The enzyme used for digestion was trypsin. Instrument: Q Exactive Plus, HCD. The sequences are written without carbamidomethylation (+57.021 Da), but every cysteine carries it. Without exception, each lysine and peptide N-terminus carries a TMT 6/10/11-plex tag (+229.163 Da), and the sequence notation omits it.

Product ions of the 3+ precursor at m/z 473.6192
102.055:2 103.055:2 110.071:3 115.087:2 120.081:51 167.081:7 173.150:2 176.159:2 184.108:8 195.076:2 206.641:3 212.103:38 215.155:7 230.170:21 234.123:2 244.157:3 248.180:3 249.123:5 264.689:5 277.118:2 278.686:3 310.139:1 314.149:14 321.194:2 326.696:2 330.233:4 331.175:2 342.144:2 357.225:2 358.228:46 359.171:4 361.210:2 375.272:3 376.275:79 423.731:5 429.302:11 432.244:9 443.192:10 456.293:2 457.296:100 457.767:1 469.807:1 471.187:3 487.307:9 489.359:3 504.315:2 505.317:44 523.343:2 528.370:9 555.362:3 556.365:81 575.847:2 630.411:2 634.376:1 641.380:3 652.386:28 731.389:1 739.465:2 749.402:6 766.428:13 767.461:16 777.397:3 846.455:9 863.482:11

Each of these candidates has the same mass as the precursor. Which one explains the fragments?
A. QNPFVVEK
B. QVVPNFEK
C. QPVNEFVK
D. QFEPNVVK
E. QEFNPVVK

(B)

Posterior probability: 0.99
Ion assignments: y1 +K = 376.275, y2 +E = 505.317, y3 +F = 652.386, y3²⁺ = 326.696, y4 +N = 766.428, y5 +P = 863.482, y5²⁺ = 432.244, b1 +Q = 358.228, b2 +V = 457.296, b3 +V = 556.365, b5 +PN = 767.461, y2-H2O = 487.307, y2-H2O²⁺ = 244.157, y3-H2O = 634.376, y4-NH3 = 749.402, y5-NH3 = 846.455, y5-NH3²⁺ = 423.731, a1 = 330.233, a2 = 429.302, a3 = 528.370, a5 = 739.465, int PN-CO = 184.108, int PN = 212.103, int FE-CO = 249.123, int FE = 277.118, int PNF = 359.171, immonium E = 102.055, immonium F = 120.081, tag ion = 230.170